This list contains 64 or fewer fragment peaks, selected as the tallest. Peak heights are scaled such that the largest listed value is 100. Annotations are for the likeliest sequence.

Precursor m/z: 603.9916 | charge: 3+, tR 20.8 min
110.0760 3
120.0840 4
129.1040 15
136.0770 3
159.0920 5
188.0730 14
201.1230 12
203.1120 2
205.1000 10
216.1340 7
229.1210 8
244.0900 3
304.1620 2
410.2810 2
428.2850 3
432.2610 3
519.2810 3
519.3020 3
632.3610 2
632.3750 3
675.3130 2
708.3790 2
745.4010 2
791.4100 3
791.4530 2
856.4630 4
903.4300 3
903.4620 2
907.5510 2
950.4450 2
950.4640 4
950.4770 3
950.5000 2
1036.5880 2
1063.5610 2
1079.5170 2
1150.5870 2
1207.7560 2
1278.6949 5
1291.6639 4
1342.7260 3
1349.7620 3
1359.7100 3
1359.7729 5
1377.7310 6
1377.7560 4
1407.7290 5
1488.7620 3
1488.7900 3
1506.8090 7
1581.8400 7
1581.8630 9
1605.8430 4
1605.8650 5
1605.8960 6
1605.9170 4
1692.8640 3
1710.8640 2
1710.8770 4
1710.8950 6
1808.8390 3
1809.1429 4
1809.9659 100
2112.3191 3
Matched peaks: immonium W at 159.0920 | a2 at 201.1230 | y1 at 205.1000 | b2 at 229.1210 | y2 at 304.1620 | internal-LSKV at 428.2850 | y3 at 432.2610 | y4 at 519.3020 | y5 at 632.3750 | b12-NH3++ at 745.4010 | b7 at 903.4300 | y7 at 907.5510 | y8 at 1036.5880 | b10 at 1291.6639 | b12-H2O at 1488.7900 | b12 at 1506.8090 | y12 at 1581.8630 | b13 at 1605.8650 | y13-H2O at 1692.8640 | y13 at 1710.8950 | prec at 1809.9659
Sequence: VENQFREFKLSKVW (confidence 99%)
Monoisotopic mass: 1808.9574 Da
Mass error: -2.4 ppm
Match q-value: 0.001
Source protein: Transferrin receptor protein 1 (TFRC, P02786)
Species: Homo sapiens
Precursor neutral mass: 1808.953 Da
Order not shown by the fragments: N3-R6, F8-K9

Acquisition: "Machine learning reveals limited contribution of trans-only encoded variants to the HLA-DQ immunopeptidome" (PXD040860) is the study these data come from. Sample source (organism): Homo sapiens. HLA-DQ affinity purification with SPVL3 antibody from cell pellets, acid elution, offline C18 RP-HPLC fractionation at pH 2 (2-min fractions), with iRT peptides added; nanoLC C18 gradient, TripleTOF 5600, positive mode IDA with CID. Prep note: protease digestion skipped. Instrument of acquisition: TripleTOF 5600.